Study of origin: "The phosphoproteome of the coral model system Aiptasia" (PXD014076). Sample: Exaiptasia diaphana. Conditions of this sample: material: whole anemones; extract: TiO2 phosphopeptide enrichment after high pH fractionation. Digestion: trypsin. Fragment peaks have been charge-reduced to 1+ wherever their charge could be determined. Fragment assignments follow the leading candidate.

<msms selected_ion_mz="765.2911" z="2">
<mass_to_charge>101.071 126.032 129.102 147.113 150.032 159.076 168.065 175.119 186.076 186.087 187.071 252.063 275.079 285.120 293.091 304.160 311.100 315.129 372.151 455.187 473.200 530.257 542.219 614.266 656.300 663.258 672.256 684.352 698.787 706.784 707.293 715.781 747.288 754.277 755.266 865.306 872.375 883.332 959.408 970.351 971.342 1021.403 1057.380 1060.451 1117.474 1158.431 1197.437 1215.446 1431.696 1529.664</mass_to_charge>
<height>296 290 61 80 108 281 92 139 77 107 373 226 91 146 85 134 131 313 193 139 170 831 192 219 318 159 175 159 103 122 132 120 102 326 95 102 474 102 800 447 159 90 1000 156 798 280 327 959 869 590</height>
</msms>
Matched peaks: imm(Q) at 101.071, a2 at 159.076, y1 at 175.119, internal-QG at 186.087, b2 at 187.071, y2 at 304.160, b3 at 315.129, b4 at 372.151, b5-H2O at 455.187, b5 at 473.200, y4 at 530.257, b6-H2O at 542.219, y6-H3PO4 at 656.300, y12-H2O^2 at 663.258, y12^2 at 672.256, y6 at 754.277, y7-H2O at 865.306, y8-H3PO4 at 872.375, y9-H3PO4 at 959.408, y8 at 970.351, y9 at 1057.380, y10-H3PO4 at 1060.451, y11-H3PO4 at 1117.474, y10 at 1158.431, y11-H2O at 1197.437, y11 at 1215.446
Candidates:
* DAQGTSSEGS[Phospho]PEER: 99%
Calculated mass: 1528.5679 Da | Mass error: -0.1 ppm | Intensity explained: 69% | Bond coverage: 9 of 13 | Measured neutral mass: 1528.568 Da | Order not shown by the fragments: D1-A2, S7-E8, G9-S10, P11-E12